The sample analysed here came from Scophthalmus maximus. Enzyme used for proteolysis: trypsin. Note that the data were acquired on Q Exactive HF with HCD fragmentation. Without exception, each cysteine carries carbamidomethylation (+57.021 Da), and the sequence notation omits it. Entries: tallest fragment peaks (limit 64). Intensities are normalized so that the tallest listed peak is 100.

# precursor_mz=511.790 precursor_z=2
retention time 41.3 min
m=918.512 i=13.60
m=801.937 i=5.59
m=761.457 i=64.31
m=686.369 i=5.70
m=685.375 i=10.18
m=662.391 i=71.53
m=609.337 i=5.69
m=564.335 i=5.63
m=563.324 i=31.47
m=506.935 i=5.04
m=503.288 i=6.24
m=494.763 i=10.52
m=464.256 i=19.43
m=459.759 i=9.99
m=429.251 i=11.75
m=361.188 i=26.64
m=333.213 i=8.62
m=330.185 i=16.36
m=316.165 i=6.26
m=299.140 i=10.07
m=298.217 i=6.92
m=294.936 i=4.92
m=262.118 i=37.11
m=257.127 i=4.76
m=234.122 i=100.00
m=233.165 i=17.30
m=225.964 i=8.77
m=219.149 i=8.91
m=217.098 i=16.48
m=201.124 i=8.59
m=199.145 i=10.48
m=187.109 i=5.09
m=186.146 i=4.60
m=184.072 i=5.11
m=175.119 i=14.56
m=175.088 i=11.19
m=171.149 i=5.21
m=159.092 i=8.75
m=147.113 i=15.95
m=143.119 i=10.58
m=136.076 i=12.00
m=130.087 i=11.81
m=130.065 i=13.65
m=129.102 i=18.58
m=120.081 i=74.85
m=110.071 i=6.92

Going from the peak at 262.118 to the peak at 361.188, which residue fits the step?
A residue mass of 99.068, that of valine (V), matches the observed gap of 99.070.

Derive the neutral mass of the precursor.
1021.565 Da, from (m/z − 1.00728) × 2.

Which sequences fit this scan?
NFVVVMVSK - 99%

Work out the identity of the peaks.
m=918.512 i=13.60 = ?
m=801.937 i=5.59 = ?
m=761.457 i=64.31 = y7+
m=686.369 i=5.70 = ?
m=685.375 i=10.18 = ?
m=662.391 i=71.53 = y6+
m=609.337 i=5.69 = ?
m=564.335 i=5.63 = ?
m=563.324 i=31.47 = y5+
m=506.935 i=5.04 = ?
m=503.288 i=6.24 = ?
m=494.763 i=10.52 = ?
m=464.256 i=19.43 = y4+
m=459.759 i=9.99 = ?
m=429.251 i=11.75 = internal VVVM
m=361.188 i=26.64 = b3+
m=333.213 i=8.62 = y3+
m=330.185 i=16.36 = internal VVM
m=316.165 i=6.26 = ?
m=299.140 i=10.07 = ?
m=298.217 i=6.92 = ?
m=294.936 i=4.92 = ?
m=262.118 i=37.11 = b2+
m=257.127 i=4.76 = ?
m=234.122 i=100.00 = a2+
m=233.165 i=17.30 = ?
m=225.964 i=8.77 = ?
m=219.149 i=8.91 = ?
m=217.098 i=16.48 = ?
m=201.124 i=8.59 = ?
m=199.145 i=10.48 = internal VV
m=187.109 i=5.09 = internal VS
m=186.146 i=4.60 = ?
m=184.072 i=5.11 = ?
m=175.119 i=14.56 = ?
m=175.088 i=11.19 = ?
m=171.149 i=5.21 = internal VV-CO
m=159.092 i=8.75 = ?
m=147.113 i=15.95 = y1+
m=143.119 i=10.58 = ?
m=136.076 i=12.00 = ?
m=130.087 i=11.81 = y1-NH3+
m=130.065 i=13.65 = ?
m=129.102 i=18.58 = y1-H2O+
m=120.081 i=74.85 = Imm-F
m=110.071 i=6.92 = ?

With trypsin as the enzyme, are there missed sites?
The peptide contains none.